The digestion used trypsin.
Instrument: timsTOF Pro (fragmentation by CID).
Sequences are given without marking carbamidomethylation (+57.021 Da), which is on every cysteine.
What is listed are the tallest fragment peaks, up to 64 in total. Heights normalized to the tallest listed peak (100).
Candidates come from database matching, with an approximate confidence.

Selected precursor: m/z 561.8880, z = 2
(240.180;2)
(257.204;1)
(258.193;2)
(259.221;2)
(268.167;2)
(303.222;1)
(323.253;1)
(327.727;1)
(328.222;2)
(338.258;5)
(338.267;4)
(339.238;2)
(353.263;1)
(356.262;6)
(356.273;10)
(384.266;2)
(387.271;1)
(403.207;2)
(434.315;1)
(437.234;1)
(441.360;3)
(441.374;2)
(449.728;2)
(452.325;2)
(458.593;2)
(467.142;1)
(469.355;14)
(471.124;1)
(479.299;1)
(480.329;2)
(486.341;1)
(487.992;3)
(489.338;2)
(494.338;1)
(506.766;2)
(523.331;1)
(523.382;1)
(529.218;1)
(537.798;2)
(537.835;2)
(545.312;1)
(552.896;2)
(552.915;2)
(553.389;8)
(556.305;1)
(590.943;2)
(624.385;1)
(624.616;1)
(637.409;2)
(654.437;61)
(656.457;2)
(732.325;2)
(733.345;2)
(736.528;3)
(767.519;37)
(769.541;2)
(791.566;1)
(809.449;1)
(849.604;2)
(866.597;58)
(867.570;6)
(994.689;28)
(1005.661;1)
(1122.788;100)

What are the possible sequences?
KKVLPAVIVR
Reliability: 99%

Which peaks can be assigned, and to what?
257.204: b2
268.167: internal-PAV
327.727: y6(2+)
338.258: b3-H2O
339.238: b3-NH3
356.262: b3
384.266: y7(2+)
387.271: y3
441.360: a4
452.325: b4-NH3
469.355: b4
486.341: y4
489.338: y9-NH3(2+)
552.896: p-H2O(2+)
553.389: p-NH3(2+)
637.409: y6-NH3
654.437: y6
736.528: b7
767.519: y7
849.604: b8
866.597: y8
994.689: y9
1122.788: p

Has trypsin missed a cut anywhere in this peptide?
Cleavage was missed after K1 and K2, for a total of 2.

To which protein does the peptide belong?
Large ribosomal subunit protein uL14x/uL14z/uL14y (RPL23A, P49690), residues 74 to 83 (shared; other genes: 2).

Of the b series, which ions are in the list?
b2, b3, b4, b7 and b8.